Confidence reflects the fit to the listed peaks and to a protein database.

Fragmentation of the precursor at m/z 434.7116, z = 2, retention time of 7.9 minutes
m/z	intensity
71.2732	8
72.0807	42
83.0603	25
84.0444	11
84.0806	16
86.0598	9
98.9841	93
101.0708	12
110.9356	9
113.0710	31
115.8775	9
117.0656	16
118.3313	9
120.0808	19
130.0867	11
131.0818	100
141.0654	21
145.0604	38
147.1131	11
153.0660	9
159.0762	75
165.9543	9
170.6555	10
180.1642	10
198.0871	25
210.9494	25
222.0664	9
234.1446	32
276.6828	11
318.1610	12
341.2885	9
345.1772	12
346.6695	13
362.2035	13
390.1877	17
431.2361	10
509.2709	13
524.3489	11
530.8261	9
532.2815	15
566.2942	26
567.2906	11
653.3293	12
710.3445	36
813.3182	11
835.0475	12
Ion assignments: {"a2": 131.0818, "b2": 159.0762, "internal SG": 145.0604, "y7": 710.3445, "y2": 234.1446, "y5": 566.2942, "b3-H2O": 198.0871, "b2-H2O": 141.0654, "immonium F": 120.0808, "y8-H2O^2+": 390.1877, "immonium K-NH3": 84.0806, "internal SG-CO": 117.0656, "y4": 509.2709, "y7-H2O^2+": 346.6695, "y3": 362.2035, "y3-NH3": 345.1772, "y6-H2O^2+": 318.1610, "y6": 653.3293, "immonium Q": 101.0708, "y1": 147.1131, "immonium Q-NH3": 84.0444, "y1-NH3": 130.0867}
Sequences that fit:
1. ASGSGFQSK	99%
Calculated mass: 867.4086 Da; Bonds covered: 7 of 8; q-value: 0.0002; Measured neutral mass: 867.409 Da; Order taken from the database: A1-S2

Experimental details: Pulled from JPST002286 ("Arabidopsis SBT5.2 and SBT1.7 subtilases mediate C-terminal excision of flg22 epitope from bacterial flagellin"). Conditions of this sample: organism: Arabidopsis thaliana; strain: Columbia; material: native 2D gel piece of submerged culture medium; genotype: wild type; medium: B5 liquid medium with 1% sucrose; extract: in-gel Lys-C/trypsin digest. Proteins were cut into peptides with trypsin. MS/MS on Q Exactive, fragmentation by HCD.